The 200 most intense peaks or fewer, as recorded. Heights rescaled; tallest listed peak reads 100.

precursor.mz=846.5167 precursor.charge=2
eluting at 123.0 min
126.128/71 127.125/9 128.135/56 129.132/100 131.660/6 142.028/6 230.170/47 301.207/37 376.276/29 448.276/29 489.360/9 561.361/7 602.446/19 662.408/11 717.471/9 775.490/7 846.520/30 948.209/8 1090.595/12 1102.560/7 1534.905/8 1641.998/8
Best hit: (tmt)-AFLTLAEDILK(tmt) (very high, 99%)
Theoretical neutral mass: 1691.0275 Da
Share of listed intensity explained: 92%
Cleavages seen: 9 of 10
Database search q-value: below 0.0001
Precursor neutral mass: 1691.019 Da
Stretches of unproven order: A6-E7
Peak labels:
m/z 376.276: y1
m/z 489.360: y2
m/z 602.446: y3
m/z 717.471: y4
m/z 301.207: b1
m/z 448.276: b2
m/z 561.361: b3
m/z 662.408: b4
m/z 775.490: b5
m/z 1090.595: b8
m/z 846.520: parent++
m/z 230.170: cleaved tag
m/z 126.128: tag reporter
m/z 127.125: tag reporter
m/z 128.135: tag reporter
m/z 129.132: tag reporter

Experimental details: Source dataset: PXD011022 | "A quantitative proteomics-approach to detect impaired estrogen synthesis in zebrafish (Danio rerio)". The sample comes from Danio rerio. Experimental condition: material: testis; time: 21 days exposure. Digestion: trypsin. Acquisition instrument: Q Exactive.